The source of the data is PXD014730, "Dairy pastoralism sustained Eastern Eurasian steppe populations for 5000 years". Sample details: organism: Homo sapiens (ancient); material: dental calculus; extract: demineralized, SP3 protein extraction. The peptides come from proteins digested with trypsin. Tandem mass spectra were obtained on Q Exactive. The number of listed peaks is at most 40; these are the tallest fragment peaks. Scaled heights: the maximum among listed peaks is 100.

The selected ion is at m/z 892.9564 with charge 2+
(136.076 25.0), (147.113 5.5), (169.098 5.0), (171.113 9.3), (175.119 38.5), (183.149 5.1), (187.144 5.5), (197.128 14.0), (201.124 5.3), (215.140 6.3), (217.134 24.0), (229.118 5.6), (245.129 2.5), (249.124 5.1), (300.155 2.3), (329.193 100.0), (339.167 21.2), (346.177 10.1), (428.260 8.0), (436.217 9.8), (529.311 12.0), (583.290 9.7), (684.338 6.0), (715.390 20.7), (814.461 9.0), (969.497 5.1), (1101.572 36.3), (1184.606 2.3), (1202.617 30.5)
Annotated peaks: y3 (329.193), y1 (175.119), y10 (1101.572), y11 (1202.617), int(PF-CO) (217.134), b3 (339.167), y6 (715.390), a2 (197.128), y5 (529.311), int(PFT) (346.177), b4 (436.217), b5 (583.290), y7 (814.461), y4 (428.260), b6 (684.338), int(EV) (229.118), int(TV) (201.124), int(FT) (249.124), int(PF) (245.129), y11-H2O (1184.606)
Candidate sequences: {"(pyro)-QINPFTGTEVWTVPGR": 0.99}
Mods: cyclisation to pyroglutamate on the N-terminus | Chemical formula: C82H121N21O24 | Calculated monoisotopic mass: 1783.8893 Da | Mass error: +5.0 ppm | Bonds covered: 10 of 15 | Neutral mass: 1783.898 Da | Order taken from the database: Q1-N3, G7-E9, P14-G15